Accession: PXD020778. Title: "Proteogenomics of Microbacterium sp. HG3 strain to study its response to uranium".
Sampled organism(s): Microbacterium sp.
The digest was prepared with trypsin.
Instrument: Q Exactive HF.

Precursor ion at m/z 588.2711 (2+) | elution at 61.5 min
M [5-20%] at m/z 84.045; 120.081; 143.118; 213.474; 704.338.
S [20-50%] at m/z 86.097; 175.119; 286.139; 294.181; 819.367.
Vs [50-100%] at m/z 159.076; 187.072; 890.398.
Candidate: DAVADDDLWR, probability 99%
PTMs: none | Formula: C50H74N14O19 | Precursor mass error: +1.9 ppm | Cleavages seen: 5 of 9
Identified fragments: Imm-L/I 86.10; a2 159.08; y1 175.12; b2 187.07; b3 286.14; y5 704.34; y6 819.37; y7 890.40